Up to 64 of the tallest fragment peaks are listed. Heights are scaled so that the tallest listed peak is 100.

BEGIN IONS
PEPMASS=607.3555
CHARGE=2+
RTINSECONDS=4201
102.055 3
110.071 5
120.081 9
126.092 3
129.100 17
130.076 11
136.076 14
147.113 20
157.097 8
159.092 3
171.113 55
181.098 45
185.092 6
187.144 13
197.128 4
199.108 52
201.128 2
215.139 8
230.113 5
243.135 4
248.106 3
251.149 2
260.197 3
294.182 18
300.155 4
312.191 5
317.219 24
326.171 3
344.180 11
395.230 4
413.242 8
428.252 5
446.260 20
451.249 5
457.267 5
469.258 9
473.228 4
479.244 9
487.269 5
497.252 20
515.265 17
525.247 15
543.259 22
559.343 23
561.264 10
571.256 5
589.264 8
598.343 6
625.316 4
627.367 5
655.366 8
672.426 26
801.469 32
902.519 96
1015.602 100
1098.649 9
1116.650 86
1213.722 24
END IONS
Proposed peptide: PTLTEILEGLK
Est. probability: 0.50
Also possible: PTLTELLEGLK 0.50
Precursor neutral mass: 1212.696 Da
Assignments for the first candidate: 102.06 -> Imm-E, 129.10 -> y1-H2O, 147.11 -> y1, 171.11 -> a2, 181.10 -> b2-H2O, 187.14 -> internal-TL-CO, 197.13 -> internal-TL-H2O, 199.11 -> b2, 215.14 -> internal-TL, 243.14 -> internal-EI, 260.20 -> y2, 294.18 -> b3-H2O, 300.16 -> internal-LEG, 312.19 -> b3, 317.22 -> y3, 326.17 -> internal-LTE-H2O, 344.18 -> internal-LTE, 395.23 -> b4-H2O, 413.24 -> b4, 428.25 -> y4-H2O, 446.26 -> y4, 457.27 -> internal-LTEI, 559.34 -> y5, 627.37 -> a6, 655.37 -> b6, 672.43 -> y6, 801.47 -> y7, 902.52 -> y8, 1015.60 -> y9, 1098.65 -> y10-H2O, 1116.65 -> y10

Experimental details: Proteins were subjected to digestion with trypsin.